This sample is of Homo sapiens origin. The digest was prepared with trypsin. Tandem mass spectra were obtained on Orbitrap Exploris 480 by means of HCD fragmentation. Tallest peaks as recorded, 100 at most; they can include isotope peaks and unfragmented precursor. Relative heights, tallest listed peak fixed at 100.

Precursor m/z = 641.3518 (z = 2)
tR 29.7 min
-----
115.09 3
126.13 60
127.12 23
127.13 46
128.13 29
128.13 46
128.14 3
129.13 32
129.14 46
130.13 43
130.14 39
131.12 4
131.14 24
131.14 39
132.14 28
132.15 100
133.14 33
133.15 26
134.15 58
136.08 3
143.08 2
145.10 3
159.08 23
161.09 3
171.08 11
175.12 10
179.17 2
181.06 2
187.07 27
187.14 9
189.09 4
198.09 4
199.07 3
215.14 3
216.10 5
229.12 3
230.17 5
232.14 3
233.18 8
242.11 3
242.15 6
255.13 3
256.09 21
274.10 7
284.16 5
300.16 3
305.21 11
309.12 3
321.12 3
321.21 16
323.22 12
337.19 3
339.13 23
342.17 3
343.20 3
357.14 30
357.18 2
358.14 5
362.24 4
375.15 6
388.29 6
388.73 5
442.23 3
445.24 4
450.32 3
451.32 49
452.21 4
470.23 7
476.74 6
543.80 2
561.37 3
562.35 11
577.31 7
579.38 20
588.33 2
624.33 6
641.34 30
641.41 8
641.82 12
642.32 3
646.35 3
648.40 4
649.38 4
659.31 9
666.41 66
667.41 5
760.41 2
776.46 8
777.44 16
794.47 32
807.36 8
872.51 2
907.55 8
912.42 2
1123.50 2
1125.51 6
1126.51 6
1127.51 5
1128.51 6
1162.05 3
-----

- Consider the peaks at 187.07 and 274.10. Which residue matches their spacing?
  The gap is 87.03, which matches serine (S), residue mass 87.03.

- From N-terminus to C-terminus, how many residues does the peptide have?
  9 residues long.

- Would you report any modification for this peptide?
  Yes, the peptide carries a TMTpro tag on K9.

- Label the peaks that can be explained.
  132.15 reporter ion; 666.41 y3; 126.13 reporter ion; 134.15 reporter ion; 451.32 y1; 127.13 reporter ion; 129.14 reporter ion; 128.13 reporter ion; 130.13 reporter ion; 131.14 reporter ion; 130.14 reporter ion; 133.14 reporter ion; 794.47 y4; 129.13 reporter ion; 357.14 b4-H2O; 128.13 reporter ion; 132.14 reporter ion; 187.07 b2; 133.15 reporter ion; 131.14 reporter ion; 127.12 reporter ion; 159.08 a2; 256.09 b3-H2O; 579.38 y2; 777.44 y4-NH3; 171.08 ST-H2O internal; 562.35 y2-NH3; 305.21 whole tag; 187.14 TL-CO internal; 907.55 y5; 776.46 y4-H2O; 274.10 b3; 470.23 b5-H2O; 375.15 b4; 242.15 LQ internal; 358.14 b4-H2O M+1; 388.73 y4-H2O^2; 216.10 QS internal; 667.41 y3 M+1; 648.40 y3-H2O; 189.09 ST internal; 198.09 QS-H2O internal; 649.38 y3-NH3; 561.37 y2-H2O; 128.14 reporter ion; 215.14 TL internal; 161.09 ST-CO internal; 343.20 TLQ internal

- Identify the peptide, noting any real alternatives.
  DASTLQSQK(tmtpro)
ID confidence: confident

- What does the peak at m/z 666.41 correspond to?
  mz=666.41; ion=y3; description=the last 3 residues (SQK), charge 1+